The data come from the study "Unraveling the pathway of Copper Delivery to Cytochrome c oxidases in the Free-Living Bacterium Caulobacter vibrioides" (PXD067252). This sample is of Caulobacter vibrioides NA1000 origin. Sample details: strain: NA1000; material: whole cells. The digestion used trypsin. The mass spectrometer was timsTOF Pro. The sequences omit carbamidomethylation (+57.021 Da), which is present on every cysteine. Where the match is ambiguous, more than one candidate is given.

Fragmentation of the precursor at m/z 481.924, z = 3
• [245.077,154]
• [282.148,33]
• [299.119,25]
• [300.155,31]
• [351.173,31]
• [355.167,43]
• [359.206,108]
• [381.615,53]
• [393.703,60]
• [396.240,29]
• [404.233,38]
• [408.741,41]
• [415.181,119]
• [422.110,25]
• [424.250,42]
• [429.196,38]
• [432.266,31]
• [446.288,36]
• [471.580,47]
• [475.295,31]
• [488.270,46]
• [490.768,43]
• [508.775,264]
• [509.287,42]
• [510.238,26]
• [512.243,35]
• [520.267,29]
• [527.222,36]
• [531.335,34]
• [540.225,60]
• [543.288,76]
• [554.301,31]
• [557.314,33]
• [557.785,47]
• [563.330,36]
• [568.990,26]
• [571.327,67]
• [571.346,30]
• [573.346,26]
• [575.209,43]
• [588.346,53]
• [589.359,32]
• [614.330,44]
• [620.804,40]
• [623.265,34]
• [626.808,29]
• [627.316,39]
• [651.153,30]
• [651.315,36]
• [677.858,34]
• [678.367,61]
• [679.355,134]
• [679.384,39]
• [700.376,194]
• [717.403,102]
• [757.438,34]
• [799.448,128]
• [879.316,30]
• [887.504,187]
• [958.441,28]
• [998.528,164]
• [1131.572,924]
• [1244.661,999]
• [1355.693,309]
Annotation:
| m/z | ion |
|---|---|
| 531.335 | y4 |
| 588.346 | y5 +G |
| 717.403 | y6 +E |
| 359.206 | y6^2+ |
| 408.741 | y7^2+ +V |
| 887.504 | y8 +A |
| 508.775 | y9^2+ +E |
| 1131.572 | y10 +D |
| 1244.661 | y11 +I |
| 571.327 | y5-17 |
| 700.376 | y6-17 |
| 799.448 | y7-17 |
| 998.528 | y9-18 |
| 557.785 | y10-17^2+ |
| 614.330 | y11-17^2+ |
| 1355.693 | y12-17 |
| 677.858 | y12-18^2+ |
| 540.225 | b5-17 |
| 626.808 | b12-17^2+ |
| 245.077 | int. DE |
| 300.155 | int. EAV |
| 415.181 | int. DEAV |
| 429.196 | int. IDEA |
| 627.316 | b12-17^2+ isotope |
Suggested sequence: AQIDEAVEGSLRR [confident]
Modifications: none
Matched intensity: 72%
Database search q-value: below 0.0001
Source protein: Tas protein (CCNA_03777, A0A0H3CEA3)
Protein positions: 113-125
Species: Caulobacter vibrioides
Observed mass: 1442.750 Da
Order not shown by the fragments: A1-Q2, S10-R13